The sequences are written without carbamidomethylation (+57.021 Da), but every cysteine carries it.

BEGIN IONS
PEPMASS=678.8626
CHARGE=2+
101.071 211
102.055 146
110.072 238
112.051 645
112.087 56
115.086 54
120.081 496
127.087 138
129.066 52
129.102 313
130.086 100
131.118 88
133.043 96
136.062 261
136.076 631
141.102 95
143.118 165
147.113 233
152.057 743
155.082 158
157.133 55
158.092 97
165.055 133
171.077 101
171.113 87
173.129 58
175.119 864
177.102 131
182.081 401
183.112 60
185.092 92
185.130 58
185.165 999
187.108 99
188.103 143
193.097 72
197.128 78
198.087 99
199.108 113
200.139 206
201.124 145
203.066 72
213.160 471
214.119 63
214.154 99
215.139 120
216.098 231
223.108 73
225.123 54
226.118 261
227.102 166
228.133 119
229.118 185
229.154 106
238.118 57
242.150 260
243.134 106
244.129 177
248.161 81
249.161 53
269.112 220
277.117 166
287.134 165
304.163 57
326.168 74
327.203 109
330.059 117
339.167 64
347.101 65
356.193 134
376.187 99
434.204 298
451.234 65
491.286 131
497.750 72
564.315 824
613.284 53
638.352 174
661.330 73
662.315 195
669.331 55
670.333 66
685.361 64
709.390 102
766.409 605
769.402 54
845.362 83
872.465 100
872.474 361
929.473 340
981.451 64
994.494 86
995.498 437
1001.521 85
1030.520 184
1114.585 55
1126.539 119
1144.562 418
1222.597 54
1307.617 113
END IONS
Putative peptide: IVNTYGAFGSVTK
Probability: 99%
Other contenders: none
Modifications: none | Formula: C62H97N15O19 | Monoisotopic mass: 1355.7085 Da | Bonds covered: 9 of 12 | Protein: Lipase maturation factor 1 (Lmf1, Q3U3R4) | Residues: 404-416 | Protein's organism: Mus musculus | Observed mass: 1355.711 Da
Fragment annotation: 147.11 [y1], 248.16 [y2], 491.29 [y5], 638.35 [y6], 709.39 [y7], 766.41 [y8], 929.47 [y9], 1030.52 [y10], 1144.56 [y11], 213.16 [b2], 327.20 [b3], 129.10 [y1-H2O], 130.09 [y1-NH3], 185.17 [a2], 226.12 [int GSV-H2O], 244.13 [int GSV], 120.08 [imm(F)], 136.08 [imm(Y)]

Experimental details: The biological material was derived from Mus musculus. Sample conditions: strain: NOD; material: pancreatic islets. Digestion was done with trypsin. Instrument of acquisition: timsTOF. Peaks come from MaxQuant's processed lists, in which most multiply charged fragments are given as 1+.